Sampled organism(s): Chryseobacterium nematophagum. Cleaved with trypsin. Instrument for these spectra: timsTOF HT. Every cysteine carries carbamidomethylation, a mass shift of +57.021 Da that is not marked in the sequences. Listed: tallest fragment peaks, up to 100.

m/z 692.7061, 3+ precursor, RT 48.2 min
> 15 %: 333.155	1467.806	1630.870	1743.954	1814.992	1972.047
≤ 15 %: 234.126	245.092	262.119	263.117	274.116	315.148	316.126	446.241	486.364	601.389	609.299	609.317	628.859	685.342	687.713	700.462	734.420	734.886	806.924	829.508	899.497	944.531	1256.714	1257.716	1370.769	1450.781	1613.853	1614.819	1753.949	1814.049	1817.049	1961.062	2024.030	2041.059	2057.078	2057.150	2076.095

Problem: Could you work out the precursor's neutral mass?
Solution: The expression (m/z − 1.00728) × 3 evaluates to 2075.096 Da.

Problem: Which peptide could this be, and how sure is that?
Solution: NFAIYPNPSKDEVN(deam)ILLK
ID confidence: 99%

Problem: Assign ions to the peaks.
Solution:
| m/z | ion |
|---|---|
| 486.36 | y4 |
| 601.39 | y5 +N(deam) |
| 700.46 | y6 +V |
| 829.51 | y7 +E |
| 944.53 | y8 +D |
| 1256.71 | y11 +PSK |
| 628.86 | y11^2+ |
| 1370.77 | y12 +N |
| 1467.81 | y13 +P |
| 1630.87 | y14 +Y |
| 1743.95 | y15 +I |
| 1814.99 | y16 +A |
| 262.12 | b2 +NF |
| 333.16 | b3 +A |
| 446.24 | b4 +I |
| 609.30 | b5 +Y |
| 1450.78 | y13-NH3 |
| 1613.85 | y14-NH3 |
| 806.92 | y14-H2O^2+ |
| 899.50 | y16-NH3^2+ |
| 245.09 | b2-NH3 |
| 315.15 | b3-H2O |
| 316.13 | b3-NH3 |
| 234.13 | a2 |
| 2076.10 | parent |

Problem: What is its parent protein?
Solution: T9SS C-terminal target domain-containing protein (D1631_16415, A0A3M7TIM7), residues 657 to 674; number of other genes with the same peptide: 1.

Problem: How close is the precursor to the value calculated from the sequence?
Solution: The computed m/z is 692.7052; the error is therefore +1.2 ppm.

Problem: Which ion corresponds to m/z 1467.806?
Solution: m/z 1467.806 is due to y13, that is, the last 13 residues (PNPSKDEVNILLK), charge 1+.